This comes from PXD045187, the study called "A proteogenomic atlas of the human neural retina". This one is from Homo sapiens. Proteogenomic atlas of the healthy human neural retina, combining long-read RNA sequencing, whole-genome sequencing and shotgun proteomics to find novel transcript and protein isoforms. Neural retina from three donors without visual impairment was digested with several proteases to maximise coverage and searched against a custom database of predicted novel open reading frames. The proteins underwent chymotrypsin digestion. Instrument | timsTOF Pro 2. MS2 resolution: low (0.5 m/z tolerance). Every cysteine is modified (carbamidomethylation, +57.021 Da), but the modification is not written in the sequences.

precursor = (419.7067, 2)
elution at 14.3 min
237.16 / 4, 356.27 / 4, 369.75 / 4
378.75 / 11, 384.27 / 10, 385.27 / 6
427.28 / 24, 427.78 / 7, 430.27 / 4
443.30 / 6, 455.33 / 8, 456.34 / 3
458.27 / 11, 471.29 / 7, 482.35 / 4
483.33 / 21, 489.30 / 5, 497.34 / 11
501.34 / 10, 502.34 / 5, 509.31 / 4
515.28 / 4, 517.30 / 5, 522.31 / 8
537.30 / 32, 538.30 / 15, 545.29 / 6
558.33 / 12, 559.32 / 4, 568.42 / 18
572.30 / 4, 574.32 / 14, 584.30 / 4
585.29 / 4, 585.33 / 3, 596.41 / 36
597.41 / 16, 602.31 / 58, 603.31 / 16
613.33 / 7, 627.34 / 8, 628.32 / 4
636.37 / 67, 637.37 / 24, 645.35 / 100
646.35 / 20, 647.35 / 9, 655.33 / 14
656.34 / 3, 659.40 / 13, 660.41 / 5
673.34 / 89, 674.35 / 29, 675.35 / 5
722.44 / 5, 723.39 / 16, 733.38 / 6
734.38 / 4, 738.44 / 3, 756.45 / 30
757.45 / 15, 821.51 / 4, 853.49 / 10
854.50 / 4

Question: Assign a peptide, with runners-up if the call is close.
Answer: DSVRSGAF, 0.99

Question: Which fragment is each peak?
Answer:
673.34: b7
636.37: y6
602.31: b6
537.30: y5
674.35: b7 13C
637.37: y6 13C
723.39: y7
603.31: b6 13C
538.30: y5 13C
574.32: a6
655.33: b7-H2O
458.27: b4
545.29: b5
517.30: a5
430.27: a4
237.16: y2
585.29: b6-NH3
584.30: b6-H2O

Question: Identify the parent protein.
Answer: Tubulin beta-3 chain (TUBB3, Q13509), residues 74 to 81.

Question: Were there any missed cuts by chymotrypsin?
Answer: Zero.